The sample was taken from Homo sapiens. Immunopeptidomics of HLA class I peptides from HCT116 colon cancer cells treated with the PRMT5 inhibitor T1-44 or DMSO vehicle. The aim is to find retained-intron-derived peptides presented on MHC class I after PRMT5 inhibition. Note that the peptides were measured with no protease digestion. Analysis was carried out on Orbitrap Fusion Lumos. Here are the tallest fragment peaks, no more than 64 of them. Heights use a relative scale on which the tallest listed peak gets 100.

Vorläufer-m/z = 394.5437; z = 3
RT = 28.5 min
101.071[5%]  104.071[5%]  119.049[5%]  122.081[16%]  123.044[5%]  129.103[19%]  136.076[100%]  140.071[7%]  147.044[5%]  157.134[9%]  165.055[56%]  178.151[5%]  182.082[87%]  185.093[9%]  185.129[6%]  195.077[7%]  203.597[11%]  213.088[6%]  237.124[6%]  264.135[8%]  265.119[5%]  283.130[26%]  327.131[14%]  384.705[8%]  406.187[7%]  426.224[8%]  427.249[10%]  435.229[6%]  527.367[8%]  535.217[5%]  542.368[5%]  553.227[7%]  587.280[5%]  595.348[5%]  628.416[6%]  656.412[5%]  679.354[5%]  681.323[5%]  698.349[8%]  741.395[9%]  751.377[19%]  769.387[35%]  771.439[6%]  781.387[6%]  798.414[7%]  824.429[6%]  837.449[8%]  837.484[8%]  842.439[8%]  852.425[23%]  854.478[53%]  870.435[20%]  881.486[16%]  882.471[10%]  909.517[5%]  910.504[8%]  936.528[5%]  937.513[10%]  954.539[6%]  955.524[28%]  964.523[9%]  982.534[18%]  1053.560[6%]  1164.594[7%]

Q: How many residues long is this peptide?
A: Number of residues: 10.

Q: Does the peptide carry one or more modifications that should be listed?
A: No, there is none to report.

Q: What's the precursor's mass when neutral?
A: The expression (m/z − 1.00728) × 3 evaluates to 1180.609 Da.

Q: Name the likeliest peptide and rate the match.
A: QTDNKKAITY (0.99)

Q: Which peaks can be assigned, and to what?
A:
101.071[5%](a1)  104.071[5%](unknown)  119.049[5%](unknown)  122.081[16%](unknown)  123.044[5%](unknown)  129.103[19%](unknown)  136.076[100%](imm Y)  140.071[7%](unknown)  147.044[5%](unknown)  157.134[9%](internal-AI-CO)  165.055[56%](unknown)  178.151[5%](unknown)  182.082[87%](y1)  185.093[9%](unknown)  185.129[6%](internal-AI)  195.077[7%](unknown)  203.597[11%](unknown)  213.088[6%](b2-NH3)  237.124[6%](unknown)  264.135[8%](unknown)  265.119[5%](y2-H2O)  283.130[26%](y2)  327.131[14%](b3-H2O)  384.705[8%](b7-H2O++)  406.187[7%](unknown)  426.224[8%](unknown)  427.249[10%](unknown)  435.229[6%](unknown)  527.367[8%](unknown)  535.217[5%](unknown)  542.368[5%](unknown)  553.227[7%](unknown)  587.280[5%](b5)  595.348[5%](y5)  628.416[6%](unknown)  656.412[5%](unknown)  679.354[5%](unknown)  681.323[5%](unknown)  698.349[8%](b6-NH3)  741.395[9%](unknown)  751.377[19%](unknown)  769.387[35%](b7-NH3)  771.439[6%](unknown)  781.387[6%](unknown)  798.414[7%](unknown)  824.429[6%](unknown)  837.449[8%](unknown)  837.484[8%](y7)  842.439[8%](unknown)  852.425[23%](unknown)  854.478[53%](unknown)  870.435[20%](unknown)  881.486[16%](b8-H2O)  882.471[10%](b8-NH3)  909.517[5%](unknown)  910.504[8%](unknown)  936.528[5%](unknown)  937.513[10%](unknown)  954.539[6%](unknown)  955.524[28%](unknown)  964.523[9%](unknown)  982.534[18%](b9-H2O)  1053.560[6%](y9)  1164.594[7%](unknown)

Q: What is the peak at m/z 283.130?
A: The annotation at m/z 283.130 is y2, which stands for the last 2 residues (TY), charge 1+.

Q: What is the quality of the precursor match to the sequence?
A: By calculation the m/z is 394.5435, which means an error of +0.4 ppm.